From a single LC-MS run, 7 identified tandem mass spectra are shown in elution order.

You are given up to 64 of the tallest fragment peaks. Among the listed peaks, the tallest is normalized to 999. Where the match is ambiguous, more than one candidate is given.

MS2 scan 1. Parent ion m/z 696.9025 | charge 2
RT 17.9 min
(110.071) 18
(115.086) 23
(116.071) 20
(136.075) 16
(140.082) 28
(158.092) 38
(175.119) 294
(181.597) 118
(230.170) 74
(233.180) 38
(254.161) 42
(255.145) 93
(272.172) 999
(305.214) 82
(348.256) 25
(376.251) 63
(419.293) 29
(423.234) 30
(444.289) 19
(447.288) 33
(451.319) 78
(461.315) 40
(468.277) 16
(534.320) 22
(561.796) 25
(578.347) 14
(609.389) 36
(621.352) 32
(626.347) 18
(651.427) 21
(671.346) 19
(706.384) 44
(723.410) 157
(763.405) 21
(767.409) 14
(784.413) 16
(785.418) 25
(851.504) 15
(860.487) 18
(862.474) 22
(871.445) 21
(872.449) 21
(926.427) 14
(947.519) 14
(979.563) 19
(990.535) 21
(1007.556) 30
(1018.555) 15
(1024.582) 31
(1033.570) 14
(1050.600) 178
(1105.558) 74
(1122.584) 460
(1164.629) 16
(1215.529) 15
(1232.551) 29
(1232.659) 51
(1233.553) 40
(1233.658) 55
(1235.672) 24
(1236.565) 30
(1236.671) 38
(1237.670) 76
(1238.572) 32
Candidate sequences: {"(+304.21)-AASSYSAK(+304.21)": "90%"}
Modifications: a TMTpro tag on the N-terminus and a TMTpro tag on K8
Chemical formula: C49[13C]14H103N11[15N]4O19
From protein: Valine--tRNA ligase (Vars1, Q9Z1Q9)
Observed mass: 1391.790 Da
Assignments: Y immonium at 136.075; whole tag at 305.214; a1 at 348.256; b1 at 376.251; a2 at 419.293; b2 at 447.288; y1 at 451.319; b3 at 534.320; y3 at 609.389; b4 at 621.352; b5 at 784.413; b6 at 871.445; b6 13C at 872.449

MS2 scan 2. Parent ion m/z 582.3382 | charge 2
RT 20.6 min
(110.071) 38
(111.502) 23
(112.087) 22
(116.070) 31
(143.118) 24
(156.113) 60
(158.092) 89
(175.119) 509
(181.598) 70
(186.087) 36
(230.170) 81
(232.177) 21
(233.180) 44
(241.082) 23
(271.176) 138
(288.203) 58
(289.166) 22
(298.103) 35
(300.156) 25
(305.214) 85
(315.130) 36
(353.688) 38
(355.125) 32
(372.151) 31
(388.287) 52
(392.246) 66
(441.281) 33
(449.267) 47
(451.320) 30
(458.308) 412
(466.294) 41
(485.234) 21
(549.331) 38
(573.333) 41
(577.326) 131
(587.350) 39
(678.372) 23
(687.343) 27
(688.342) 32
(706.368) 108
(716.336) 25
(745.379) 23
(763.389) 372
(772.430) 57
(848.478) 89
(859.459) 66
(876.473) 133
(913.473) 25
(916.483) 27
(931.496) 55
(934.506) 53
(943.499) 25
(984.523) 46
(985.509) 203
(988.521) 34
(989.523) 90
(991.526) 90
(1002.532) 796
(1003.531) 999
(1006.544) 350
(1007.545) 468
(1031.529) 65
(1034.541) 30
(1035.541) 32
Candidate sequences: {"(+304.21)-SGQEGILR": "99%"}
Modifications: a TMTpro tag on the N-terminus
Chemical formula: C43[13C]7H87N13[15N]2O16
From protein: 2-oxo-4-hydroxy-4-carboxy-5-ureidoimidazoline decarboxylase (Urad, Q283N4)
Observed mass: 1162.662 Da
Assignments: R-NH3 immonium at 112.087; y1-NH3 at 158.092; y1 at 175.119; y2-NH3 at 271.176; y2 at 288.203; internal EGI at 300.156; whole tag at 305.214; internal GQE at 315.130; internal GQEG at 372.151; b1 at 392.246; y4-NH3 at 441.281; b2 at 449.267; y4 at 458.308; a3 at 549.331; p-H2O²⁺ at 573.333; b3 at 577.326; y5 at 587.350; a4 at 678.372; b4 at 706.368; b5-H2O at 745.379; b5 at 763.389; y7 at 772.430; a6 at 848.478; b6 at 876.473

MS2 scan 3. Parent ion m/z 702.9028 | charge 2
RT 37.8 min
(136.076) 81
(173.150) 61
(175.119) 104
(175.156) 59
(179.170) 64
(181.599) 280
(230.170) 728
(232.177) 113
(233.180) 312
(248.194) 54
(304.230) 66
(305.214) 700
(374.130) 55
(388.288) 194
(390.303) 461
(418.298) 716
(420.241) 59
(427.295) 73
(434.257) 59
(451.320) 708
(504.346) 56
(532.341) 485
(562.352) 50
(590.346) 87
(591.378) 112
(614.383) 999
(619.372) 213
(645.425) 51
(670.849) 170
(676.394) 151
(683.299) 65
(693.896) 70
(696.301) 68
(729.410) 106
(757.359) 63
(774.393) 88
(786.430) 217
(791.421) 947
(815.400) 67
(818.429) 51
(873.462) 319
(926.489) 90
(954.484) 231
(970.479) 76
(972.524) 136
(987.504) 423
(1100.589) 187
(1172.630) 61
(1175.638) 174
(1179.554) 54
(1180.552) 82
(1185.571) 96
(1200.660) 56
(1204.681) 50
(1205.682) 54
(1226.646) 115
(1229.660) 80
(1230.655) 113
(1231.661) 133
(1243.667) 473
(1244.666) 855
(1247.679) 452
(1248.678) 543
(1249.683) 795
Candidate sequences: {"(+304.21)-LNSGDYK(+304.21)": "99%"}
Modifications: a TMTpro tag on the N-terminus and a TMTpro tag on K7
Chemical formula: C50[13C]14H103N11[15N]4O19
From protein: Staphylococcal nuclease domain-containing protein 1 (Snd1, Q78PY7)
Observed mass: 1403.791 Da
Assignments: Y immonium at 136.076; whole tag at 305.214; internal NSGD at 374.130; a1 at 390.303; b1 at 418.298; y1 at 451.320; a2 at 504.346; b2 at 532.341; a3 at 591.378; y2 at 614.383; b3 at 619.372; b4 at 676.394; p-H2O²⁺ at 693.896; y3 at 729.410; b5-NH3 at 774.393; y4 at 786.430; b5 at 791.421; y5 at 873.462; a6 at 926.489; b6 at 954.484; y6-NH3 at 970.479; y6 at 987.504

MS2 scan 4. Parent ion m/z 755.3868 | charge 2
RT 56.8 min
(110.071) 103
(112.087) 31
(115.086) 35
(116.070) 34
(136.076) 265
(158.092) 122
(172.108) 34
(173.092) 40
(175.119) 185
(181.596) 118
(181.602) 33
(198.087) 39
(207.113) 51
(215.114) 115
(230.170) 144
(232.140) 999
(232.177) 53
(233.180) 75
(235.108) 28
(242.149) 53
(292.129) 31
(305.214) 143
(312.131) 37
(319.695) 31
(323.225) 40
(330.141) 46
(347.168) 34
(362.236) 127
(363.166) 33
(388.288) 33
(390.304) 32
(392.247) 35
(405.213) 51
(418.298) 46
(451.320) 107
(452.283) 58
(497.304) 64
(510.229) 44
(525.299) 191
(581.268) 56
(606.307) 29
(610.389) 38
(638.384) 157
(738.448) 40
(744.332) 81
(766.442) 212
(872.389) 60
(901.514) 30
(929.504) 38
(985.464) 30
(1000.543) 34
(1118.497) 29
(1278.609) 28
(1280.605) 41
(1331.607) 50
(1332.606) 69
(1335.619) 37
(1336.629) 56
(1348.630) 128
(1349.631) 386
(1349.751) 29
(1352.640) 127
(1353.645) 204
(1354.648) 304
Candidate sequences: {"(+304.21)-GYLQYAYDGR": "99%"}
Modifications: a TMTpro tag on the N-terminus
Chemical formula: C63[13C]7H101N15[15N]2O20
Observed mass: 1508.759 Da
Assignments: R-NH3 immonium at 112.087; Y immonium at 136.076; y1-NH3 at 158.092; y1 at 175.119; internal YA-CO at 207.113; y2-NH3 at 215.114; y2 at 232.140; internal YA at 235.108; internal LQ at 242.149; internal QY at 292.129; whole tag at 305.214; y3-NH3 at 330.141; y3 at 347.168; b1 at 362.236; internal QYA at 363.166; internal YLQ at 405.213; a2 at 497.304; y4 at 510.229; b2 at 525.299; y5 at 581.268; a3 at 610.389; b3 at 638.384; a4 at 738.448; y6 at 744.332; b4 at 766.442; y7 at 872.389; a5 at 901.514; b5 at 929.504; b6 at 1000.543

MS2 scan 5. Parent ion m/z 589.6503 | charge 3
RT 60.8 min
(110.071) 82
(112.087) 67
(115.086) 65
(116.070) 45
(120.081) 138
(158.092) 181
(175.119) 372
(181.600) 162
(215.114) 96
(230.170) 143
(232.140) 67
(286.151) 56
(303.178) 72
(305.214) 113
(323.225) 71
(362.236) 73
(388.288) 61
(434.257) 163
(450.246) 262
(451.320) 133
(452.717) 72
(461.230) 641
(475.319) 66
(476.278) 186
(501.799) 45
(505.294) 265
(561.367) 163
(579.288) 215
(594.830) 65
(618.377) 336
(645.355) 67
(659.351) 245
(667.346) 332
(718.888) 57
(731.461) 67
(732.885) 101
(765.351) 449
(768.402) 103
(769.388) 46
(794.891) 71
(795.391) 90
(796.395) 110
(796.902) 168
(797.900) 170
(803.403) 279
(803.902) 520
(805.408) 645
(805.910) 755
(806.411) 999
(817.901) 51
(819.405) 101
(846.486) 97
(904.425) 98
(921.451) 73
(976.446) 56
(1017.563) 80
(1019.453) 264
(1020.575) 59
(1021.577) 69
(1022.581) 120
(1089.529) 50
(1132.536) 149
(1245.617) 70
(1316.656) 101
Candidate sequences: {"(+304.21)-EALIDRGEEFAGR": "99%"}
Modifications: a TMTpro tag on the N-terminus
Chemical formula: C70[13C]7H124N20[15N]2O25
From protein: Cytochrome P450 2C29 (Cyp2c29, Q64458)
Observed mass: 1765.929 Da
Assignments: R-NH3 immonium at 112.087; F immonium at 120.081; y1-NH3 at 158.092; y1 at 175.119; y2-NH3 at 215.114; y2 at 232.140; y3-NH3 at 286.151; y3 at 303.178; whole tag at 305.214; b1 at 434.257; y4 at 450.246; y8-NH3²⁺ at 452.717; y8²⁺ at 461.230; b6²⁺ at 501.799; b2 at 505.294; y5 at 579.288; b8²⁺ at 594.830; b3 at 618.377; b9²⁺ at 659.351; y12²⁺ at 667.346; b4 at 731.461; b10²⁺ at 732.885; y7 at 765.351; b11²⁺ at 768.402; b5 at 846.486; y8-NH3 at 904.425; y8 at 921.451; y9-NH3 at 1019.453; y10-NH3 at 1132.536; y11-NH3 at 1245.617; y12-NH3 at 1316.656

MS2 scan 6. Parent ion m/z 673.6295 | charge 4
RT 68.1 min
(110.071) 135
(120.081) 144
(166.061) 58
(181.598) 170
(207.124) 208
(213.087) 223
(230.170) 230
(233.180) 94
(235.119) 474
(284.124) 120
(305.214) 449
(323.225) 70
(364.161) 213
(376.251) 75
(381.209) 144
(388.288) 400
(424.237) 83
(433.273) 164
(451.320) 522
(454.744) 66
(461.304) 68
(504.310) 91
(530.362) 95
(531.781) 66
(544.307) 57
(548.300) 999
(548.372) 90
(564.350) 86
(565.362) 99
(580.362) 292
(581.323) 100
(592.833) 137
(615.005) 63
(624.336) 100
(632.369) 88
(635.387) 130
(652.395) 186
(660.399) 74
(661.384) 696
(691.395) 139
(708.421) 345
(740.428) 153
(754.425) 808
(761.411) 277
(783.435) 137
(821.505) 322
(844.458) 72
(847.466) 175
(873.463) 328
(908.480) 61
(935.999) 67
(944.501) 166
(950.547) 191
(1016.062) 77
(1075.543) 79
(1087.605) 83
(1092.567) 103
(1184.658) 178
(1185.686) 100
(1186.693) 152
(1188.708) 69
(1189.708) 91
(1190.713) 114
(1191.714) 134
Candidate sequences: {"(+304.21)-QDLPDAMK(+304.21)PHEIQEK(+304.21)": "99%"}
Modifications: a TMTpro tag on the N-terminus, a TMTpro tag on K8 and a TMTpro tag on K15
Chemical formula: C100[13C]21H198N24[15N]6O35S
From protein: ADP-ribosylation factor 6 (Arf6, P62331)
Observed mass: 2690.489 Da
Assignments: H immonium at 110.071; internal PH-CO at 207.124; internal PD at 213.087; internal PH at 235.119; internal PDA at 284.124; whole tag at 305.214; internal PHE at 364.161; b1 at 433.273; y1 at 451.320; internal K(+304.21)P at 530.362; y6²⁺ at 544.307; b2 at 548.300; internal MK(+304.21) at 564.350; y2 at 580.362; b10³⁺ at 581.323; y7²⁺ at 592.833; b11³⁺ at 624.336; internal AMK(+304.21) at 635.387; b3 at 661.384; y3-NH3 at 691.395; y3 at 708.421; b4-H2O at 740.428; b8²⁺ at 754.425; y4 at 821.505; internal PDAMK(+304.21) at 847.466; b5 at 873.463; b11²⁺ at 935.999; b6 at 944.501; y5 at 950.547; y12²⁺ at 1016.062; b7 at 1075.543; y6 at 1087.605; y7 at 1184.658

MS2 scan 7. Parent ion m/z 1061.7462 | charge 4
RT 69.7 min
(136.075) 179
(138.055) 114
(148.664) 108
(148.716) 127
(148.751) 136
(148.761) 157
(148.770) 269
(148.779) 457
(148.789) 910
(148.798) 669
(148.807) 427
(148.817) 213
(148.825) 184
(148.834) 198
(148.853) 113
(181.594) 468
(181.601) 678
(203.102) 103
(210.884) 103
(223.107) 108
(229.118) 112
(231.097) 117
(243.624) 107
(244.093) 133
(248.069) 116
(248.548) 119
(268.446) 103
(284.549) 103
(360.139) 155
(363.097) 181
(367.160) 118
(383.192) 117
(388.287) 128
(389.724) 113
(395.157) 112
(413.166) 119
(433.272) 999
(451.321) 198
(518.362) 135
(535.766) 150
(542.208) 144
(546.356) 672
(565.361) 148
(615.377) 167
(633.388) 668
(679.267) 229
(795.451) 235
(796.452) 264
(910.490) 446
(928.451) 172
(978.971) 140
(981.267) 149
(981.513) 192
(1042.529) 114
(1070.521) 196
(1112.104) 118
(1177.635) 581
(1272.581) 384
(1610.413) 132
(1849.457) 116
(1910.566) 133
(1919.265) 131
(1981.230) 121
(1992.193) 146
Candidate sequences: {"(+304.21)-QISYNC(+57.02)SDLDQSNVTEETPEGEEHPVADTENK(+304.21)": "90%"}
Modifications: a TMTpro tag on the N-terminus, carbamidomethylation on C6 and a TMTpro tag on K32
Chemical formula: C164[13C]14H277N43[15N]4O70S
From protein: SERPINE1 mRNA-binding protein 1 (Serbp1, Q9CY58)
Observed mass: 4242.956 Da
Assignments: Y immonium at 136.075; internal TEE at 360.139; internal C(+57.02)SD at 363.097; internal PVAD at 383.192; internal PEGE at 413.166; b1 at 433.272; y1 at 451.321; a2 at 518.362; internal PEGEE at 542.208; b2 at 546.356; y2 at 565.361; b3-H2O at 615.377; b3 at 633.388; internal PEGEEH at 679.267; y4 at 795.451; b4 at 796.452; b5 at 910.490; y14²⁺ at 928.451; y15²⁺ at 978.971; y6 at 981.513; a6 at 1042.529; b6 at 1070.521; y8 at 1177.635; b8 at 1272.581

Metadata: The sample was sourced from Mus musculus. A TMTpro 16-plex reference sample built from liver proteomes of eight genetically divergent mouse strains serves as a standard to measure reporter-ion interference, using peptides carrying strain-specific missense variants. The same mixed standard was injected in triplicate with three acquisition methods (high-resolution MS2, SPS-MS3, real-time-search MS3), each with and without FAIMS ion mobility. Conditions of this sample: material: liver; mixed channels: liver from 8 mouse strains (129S1/SvImJ, A/J, C57BL/6J, CAST/EiJ, NOD/ShiLtJ, NZO/HlLtJ, PWK/PhJ, WSB/EiJ). The digesting enzyme was trypsin. Mass spectrometer Orbitrap Eclipse, fragmentation HCD.